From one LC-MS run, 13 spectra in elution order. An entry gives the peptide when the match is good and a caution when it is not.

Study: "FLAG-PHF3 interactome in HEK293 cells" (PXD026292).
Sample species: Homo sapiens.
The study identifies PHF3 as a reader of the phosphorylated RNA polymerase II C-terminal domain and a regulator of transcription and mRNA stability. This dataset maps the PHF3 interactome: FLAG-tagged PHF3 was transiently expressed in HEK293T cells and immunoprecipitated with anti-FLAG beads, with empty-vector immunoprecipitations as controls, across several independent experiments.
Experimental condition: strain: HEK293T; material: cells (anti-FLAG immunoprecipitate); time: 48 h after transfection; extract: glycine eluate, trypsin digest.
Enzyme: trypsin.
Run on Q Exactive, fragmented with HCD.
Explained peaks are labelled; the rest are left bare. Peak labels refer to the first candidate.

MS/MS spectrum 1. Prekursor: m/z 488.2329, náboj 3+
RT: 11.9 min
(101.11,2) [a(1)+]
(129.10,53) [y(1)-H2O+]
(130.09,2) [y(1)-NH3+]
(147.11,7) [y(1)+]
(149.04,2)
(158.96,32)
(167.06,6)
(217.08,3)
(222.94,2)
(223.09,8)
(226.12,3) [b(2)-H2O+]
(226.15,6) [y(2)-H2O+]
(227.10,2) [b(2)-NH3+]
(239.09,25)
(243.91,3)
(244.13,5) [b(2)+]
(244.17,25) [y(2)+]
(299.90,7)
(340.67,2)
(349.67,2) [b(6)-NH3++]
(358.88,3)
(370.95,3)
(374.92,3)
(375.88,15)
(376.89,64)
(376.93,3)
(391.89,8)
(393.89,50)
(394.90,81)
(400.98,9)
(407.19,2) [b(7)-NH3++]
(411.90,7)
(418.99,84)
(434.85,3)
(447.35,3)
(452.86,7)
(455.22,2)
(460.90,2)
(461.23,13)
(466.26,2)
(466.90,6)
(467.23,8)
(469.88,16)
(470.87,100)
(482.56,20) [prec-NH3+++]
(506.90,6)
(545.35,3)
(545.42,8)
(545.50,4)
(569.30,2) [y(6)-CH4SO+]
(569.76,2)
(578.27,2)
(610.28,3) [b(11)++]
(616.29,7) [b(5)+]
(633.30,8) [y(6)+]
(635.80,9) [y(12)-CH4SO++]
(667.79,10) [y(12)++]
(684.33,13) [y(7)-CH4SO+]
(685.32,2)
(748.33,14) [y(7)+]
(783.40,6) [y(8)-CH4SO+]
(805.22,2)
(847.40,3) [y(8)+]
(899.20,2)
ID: KDEN[+0.9840]KVDGM[+15.9949]NAPK
Confidence: fairly high
Other candidates: none close
Theoretical neutral mass: 1461.6770 Da
Precursor mass error: -0.1 ppm
Protein's organism: Homo sapiens

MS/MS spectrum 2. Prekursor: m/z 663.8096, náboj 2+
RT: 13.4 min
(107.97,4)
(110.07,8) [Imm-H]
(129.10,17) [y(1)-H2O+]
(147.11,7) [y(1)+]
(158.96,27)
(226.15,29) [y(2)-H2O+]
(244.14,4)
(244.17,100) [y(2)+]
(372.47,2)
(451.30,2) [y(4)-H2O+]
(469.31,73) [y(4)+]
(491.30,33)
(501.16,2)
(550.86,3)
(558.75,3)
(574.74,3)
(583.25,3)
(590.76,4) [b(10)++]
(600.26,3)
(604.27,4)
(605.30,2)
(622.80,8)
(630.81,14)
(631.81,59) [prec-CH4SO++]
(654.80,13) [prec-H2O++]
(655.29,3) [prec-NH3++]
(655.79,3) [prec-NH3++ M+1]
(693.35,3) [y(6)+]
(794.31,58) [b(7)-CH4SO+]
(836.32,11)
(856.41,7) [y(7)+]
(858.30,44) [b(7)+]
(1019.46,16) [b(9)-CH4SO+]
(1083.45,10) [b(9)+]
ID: VSM[+15.9949]HYSDPKPK, carrying a sodium ion in place of a proton (+21.982 Da) at an undetermined site
Confidence: fairly high
Other candidates: none close
Protein's organism: Homo sapiens

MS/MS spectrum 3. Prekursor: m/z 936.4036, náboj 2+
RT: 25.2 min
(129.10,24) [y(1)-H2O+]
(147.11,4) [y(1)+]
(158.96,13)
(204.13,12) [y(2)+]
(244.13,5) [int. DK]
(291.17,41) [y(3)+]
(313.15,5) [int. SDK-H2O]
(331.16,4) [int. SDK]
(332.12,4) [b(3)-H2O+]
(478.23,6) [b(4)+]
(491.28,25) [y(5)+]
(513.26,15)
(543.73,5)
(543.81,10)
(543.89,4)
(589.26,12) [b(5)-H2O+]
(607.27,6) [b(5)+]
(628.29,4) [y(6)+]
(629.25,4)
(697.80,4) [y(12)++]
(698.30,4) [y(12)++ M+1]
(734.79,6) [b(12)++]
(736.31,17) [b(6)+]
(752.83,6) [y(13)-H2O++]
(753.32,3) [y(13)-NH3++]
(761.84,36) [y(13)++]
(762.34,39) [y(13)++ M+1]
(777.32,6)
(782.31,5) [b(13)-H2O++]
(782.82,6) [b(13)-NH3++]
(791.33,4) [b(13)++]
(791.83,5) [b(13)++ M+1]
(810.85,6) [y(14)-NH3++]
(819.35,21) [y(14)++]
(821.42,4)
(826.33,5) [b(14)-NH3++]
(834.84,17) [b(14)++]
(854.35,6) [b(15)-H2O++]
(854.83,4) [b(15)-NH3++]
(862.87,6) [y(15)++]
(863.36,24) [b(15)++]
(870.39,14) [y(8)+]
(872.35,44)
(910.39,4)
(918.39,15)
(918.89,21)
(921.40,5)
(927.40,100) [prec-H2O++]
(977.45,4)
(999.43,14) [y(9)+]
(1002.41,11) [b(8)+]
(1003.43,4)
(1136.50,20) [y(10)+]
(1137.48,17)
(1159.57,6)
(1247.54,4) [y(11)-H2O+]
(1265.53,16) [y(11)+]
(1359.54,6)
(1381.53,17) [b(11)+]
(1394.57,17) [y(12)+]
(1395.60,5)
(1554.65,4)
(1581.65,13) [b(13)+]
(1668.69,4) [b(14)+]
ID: FSDKEEHEQNDSISGK plus a sodium ion in place of a proton (+21.982 Da), site not determined
Confidence: fairly high
Other candidates: none close
Protein's organism: Homo sapiens

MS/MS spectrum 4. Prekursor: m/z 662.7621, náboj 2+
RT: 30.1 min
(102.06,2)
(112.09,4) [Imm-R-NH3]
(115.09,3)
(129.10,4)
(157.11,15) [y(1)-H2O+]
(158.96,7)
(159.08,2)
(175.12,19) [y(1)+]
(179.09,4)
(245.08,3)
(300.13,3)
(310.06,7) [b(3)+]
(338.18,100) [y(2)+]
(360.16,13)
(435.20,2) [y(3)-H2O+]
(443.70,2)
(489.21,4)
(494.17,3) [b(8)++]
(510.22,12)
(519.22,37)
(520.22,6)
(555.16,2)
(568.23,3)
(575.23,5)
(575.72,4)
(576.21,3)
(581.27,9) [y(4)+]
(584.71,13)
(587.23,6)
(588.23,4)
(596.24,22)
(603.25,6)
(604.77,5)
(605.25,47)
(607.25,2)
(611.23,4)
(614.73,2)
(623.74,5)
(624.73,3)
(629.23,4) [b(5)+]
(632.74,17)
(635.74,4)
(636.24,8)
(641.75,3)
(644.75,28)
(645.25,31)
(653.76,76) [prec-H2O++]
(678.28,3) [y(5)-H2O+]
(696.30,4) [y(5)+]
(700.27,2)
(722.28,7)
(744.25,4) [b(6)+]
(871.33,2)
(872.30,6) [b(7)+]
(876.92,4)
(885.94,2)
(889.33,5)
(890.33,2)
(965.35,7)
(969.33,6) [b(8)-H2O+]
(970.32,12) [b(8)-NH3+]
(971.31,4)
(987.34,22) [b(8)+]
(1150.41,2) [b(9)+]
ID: DGDYRDQDYR with a sodium ion in place of a proton (+21.982 Da) (unlocalised)
Confidence: fairly high
Other candidates: none close
Protein's organism: Homo sapiens

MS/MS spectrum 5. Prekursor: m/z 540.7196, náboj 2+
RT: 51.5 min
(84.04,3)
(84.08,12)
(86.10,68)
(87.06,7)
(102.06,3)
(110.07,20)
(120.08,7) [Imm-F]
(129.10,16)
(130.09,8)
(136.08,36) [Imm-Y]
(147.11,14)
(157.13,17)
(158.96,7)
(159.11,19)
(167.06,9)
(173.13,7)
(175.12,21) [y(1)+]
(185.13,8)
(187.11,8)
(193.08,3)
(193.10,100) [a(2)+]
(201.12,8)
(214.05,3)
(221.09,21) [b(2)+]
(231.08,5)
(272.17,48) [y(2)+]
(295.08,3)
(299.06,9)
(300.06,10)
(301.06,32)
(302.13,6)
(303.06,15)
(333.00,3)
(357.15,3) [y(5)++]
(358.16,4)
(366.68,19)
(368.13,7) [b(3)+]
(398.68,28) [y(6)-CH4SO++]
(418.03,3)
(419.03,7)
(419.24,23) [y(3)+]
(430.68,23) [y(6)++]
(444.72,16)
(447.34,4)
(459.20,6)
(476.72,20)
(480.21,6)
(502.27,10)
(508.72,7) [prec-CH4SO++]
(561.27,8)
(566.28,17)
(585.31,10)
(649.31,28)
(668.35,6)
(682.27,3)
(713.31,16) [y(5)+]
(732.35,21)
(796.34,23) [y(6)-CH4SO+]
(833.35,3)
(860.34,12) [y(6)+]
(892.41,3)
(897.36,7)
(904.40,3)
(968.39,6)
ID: GYM[+15.9949]M[+31.9898]MFPR
Confidence: low
Other candidates: GYM[+15.9949]MM[+31.9898]FPR, low
Too few site-determining ions to place the modification firmly.
Protein's organism: Homo sapiens

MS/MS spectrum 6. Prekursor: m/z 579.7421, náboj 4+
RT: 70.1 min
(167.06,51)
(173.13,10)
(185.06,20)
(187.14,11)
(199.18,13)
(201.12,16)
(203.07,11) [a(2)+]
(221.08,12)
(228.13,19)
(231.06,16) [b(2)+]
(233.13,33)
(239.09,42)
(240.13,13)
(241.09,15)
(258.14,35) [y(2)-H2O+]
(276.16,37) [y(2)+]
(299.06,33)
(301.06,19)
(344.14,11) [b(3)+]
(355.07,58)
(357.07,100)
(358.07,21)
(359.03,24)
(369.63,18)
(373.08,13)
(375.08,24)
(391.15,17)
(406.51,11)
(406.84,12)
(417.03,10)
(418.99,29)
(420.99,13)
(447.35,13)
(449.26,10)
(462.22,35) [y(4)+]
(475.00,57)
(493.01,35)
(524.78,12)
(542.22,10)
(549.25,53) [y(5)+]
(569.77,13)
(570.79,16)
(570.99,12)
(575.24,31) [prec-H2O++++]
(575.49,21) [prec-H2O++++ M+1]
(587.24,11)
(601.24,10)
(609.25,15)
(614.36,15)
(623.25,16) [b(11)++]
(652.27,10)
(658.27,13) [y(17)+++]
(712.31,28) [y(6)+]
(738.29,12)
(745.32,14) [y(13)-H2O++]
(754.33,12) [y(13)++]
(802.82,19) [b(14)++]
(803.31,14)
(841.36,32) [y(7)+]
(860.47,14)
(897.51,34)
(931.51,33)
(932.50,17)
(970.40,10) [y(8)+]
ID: DDIIENAPTTHTEEYSGEEK, carrying a calcium ion in place of two protons (+37.947 Da) at an undetermined site
Confidence: fairly high
Other candidates: none close
Protein's organism: Homo sapiens

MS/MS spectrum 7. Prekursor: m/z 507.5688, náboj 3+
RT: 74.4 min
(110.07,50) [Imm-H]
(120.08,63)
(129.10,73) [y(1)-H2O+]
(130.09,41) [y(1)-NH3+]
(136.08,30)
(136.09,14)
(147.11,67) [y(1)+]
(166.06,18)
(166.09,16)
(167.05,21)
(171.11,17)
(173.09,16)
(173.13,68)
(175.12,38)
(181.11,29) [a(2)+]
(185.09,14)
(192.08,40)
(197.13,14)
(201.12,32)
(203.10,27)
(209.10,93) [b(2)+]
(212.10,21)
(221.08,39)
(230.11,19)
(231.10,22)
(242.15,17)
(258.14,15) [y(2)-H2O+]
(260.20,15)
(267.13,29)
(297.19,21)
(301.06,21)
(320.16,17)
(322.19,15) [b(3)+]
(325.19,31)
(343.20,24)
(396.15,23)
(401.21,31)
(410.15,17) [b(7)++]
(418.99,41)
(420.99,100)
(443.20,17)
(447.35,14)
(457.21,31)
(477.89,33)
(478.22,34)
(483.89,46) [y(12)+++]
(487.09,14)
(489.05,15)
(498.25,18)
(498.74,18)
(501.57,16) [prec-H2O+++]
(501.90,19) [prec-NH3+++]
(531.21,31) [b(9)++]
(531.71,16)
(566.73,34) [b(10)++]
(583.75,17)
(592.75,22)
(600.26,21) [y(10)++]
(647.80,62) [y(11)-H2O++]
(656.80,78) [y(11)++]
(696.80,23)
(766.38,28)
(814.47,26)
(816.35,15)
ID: AHLSENELEALEK and a calcium ion in place of two protons (+37.947 Da), position not fixed by the fragments
Confidence: fairly high
Other candidates: none close
Protein's organism: Homo sapiens

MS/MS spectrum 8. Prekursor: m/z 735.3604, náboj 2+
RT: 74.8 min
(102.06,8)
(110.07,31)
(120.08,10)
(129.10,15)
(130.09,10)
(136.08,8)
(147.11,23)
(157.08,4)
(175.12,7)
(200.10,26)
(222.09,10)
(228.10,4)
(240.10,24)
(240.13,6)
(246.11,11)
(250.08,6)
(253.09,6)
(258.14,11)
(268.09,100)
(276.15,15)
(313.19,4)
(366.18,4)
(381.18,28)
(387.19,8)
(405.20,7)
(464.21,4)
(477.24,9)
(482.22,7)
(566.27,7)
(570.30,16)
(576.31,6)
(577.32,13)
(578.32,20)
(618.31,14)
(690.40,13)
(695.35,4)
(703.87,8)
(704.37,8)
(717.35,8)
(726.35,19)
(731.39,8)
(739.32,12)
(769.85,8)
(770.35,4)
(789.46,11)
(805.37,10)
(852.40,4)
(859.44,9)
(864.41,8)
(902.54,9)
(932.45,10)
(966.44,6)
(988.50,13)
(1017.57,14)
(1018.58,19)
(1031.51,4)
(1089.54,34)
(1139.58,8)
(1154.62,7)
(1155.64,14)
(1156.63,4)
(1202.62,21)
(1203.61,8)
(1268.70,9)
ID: not identified

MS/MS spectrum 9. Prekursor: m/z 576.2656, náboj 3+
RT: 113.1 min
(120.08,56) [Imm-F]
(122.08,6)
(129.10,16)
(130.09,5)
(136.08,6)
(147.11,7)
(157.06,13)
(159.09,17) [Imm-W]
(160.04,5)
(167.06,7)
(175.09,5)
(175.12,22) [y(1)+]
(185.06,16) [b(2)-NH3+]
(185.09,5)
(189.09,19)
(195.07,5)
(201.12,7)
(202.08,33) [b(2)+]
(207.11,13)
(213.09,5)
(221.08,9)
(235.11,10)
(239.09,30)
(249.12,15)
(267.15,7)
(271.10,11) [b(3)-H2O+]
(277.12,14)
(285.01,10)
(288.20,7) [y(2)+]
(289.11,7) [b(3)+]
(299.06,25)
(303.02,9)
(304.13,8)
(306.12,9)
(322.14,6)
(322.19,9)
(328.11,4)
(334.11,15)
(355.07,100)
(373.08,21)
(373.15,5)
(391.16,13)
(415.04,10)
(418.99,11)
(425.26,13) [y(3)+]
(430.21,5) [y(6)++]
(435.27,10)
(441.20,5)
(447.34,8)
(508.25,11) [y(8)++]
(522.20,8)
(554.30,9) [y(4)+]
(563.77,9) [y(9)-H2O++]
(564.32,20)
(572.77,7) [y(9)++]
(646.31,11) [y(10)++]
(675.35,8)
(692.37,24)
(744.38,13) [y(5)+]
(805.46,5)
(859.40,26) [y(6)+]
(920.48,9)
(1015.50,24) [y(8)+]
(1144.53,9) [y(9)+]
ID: SNSFFEGVDW[+3.9949]EHIR
Confidence: fairly high
Other candidates: none close
Theoretical neutral mass: 1725.7747 Da
Precursor mass error: +0.2 ppm
Protein's organism: Homo sapiens

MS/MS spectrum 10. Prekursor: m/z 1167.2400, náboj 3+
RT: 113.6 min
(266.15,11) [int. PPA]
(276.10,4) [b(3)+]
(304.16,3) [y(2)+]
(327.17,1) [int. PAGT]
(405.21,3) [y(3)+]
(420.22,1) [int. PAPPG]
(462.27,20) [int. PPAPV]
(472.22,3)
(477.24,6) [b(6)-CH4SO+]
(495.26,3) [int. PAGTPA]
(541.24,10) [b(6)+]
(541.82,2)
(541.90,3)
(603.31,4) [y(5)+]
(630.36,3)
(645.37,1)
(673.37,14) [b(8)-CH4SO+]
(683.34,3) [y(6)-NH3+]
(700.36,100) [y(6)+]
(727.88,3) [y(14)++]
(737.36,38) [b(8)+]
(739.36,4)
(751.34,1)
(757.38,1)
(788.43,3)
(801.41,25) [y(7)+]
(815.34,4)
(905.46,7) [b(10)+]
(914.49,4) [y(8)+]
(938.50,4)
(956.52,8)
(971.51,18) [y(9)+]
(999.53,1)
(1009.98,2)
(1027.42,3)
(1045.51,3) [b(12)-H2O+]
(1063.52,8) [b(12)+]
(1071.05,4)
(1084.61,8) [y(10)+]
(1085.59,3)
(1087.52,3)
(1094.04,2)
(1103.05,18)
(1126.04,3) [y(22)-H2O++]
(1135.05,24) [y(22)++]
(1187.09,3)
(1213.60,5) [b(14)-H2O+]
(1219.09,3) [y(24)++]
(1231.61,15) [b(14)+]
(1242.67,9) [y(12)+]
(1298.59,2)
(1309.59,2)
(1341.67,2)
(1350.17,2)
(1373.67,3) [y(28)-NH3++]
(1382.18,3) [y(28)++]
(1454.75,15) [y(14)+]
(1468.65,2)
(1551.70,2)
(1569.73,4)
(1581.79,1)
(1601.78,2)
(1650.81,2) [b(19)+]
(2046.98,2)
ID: GAM[+15.9949]PPAPVPAGTPAPPGPATMM[+31.9898]PDGTLGLTPPTTER
Confidence: very low
Other candidates: GAM[+15.9949]PPAPVPAGTPAPPGPATM[+31.9898]MPDGTLGLTPPTTER, very low
Too few site-determining ions to place the modification firmly.

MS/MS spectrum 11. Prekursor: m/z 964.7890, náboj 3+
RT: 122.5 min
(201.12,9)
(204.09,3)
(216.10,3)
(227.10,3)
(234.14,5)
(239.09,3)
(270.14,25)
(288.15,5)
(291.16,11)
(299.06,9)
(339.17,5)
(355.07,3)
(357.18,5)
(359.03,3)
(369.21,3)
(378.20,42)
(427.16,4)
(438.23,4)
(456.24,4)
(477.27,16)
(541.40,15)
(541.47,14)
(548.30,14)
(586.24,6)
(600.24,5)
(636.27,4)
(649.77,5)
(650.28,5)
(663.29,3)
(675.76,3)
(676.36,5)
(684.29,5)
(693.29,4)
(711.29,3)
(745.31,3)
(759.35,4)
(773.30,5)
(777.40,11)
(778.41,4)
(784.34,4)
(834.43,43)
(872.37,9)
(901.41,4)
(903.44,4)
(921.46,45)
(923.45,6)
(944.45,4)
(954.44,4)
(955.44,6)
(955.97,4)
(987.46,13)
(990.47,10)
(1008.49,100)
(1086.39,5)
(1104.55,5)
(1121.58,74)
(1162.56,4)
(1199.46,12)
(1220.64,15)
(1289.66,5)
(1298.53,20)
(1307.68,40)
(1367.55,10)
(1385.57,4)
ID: no reliable match

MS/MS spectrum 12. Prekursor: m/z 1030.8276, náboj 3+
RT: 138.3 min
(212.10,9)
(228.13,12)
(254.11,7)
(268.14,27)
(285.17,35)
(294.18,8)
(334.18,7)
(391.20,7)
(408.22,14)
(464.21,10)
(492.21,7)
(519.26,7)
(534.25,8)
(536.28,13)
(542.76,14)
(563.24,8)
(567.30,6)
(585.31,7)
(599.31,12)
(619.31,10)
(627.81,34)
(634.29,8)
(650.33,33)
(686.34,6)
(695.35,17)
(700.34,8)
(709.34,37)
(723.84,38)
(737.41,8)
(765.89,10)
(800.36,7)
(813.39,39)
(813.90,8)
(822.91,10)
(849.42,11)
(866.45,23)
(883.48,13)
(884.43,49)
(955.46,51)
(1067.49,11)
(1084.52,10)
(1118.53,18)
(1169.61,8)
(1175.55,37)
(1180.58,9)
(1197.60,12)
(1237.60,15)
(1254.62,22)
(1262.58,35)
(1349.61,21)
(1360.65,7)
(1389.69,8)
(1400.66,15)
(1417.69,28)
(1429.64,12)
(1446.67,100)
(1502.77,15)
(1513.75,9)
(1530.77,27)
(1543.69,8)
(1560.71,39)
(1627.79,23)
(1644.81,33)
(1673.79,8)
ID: unidentified

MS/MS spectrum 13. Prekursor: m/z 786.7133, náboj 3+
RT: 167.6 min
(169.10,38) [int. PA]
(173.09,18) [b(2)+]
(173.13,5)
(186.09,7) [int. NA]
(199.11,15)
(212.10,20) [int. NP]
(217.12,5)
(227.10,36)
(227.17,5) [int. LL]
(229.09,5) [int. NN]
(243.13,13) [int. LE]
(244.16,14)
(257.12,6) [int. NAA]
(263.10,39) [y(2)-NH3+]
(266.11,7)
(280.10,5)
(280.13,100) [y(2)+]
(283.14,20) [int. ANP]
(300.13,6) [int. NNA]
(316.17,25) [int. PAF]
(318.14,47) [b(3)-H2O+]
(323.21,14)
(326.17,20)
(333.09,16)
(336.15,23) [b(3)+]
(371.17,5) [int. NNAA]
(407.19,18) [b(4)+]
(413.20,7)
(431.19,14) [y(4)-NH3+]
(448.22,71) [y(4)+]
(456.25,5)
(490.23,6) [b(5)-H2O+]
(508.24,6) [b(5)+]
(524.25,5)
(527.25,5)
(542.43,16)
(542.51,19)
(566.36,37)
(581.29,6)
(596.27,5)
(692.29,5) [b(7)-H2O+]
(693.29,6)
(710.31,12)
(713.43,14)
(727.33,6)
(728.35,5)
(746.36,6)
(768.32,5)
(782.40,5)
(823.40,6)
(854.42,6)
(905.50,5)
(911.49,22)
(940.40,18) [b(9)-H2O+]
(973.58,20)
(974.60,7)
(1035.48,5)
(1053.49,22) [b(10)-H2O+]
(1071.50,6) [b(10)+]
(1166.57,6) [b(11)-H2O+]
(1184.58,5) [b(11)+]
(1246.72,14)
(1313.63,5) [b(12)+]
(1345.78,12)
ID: ATYATSDFTLLELNNAANPAFN
Confidence: fairly high
Other candidates: none close
Theoretical neutral mass: 2357.1176 Da
Precursor mass error: +0.2 ppm
Protein's organism: Achromobacter lyticus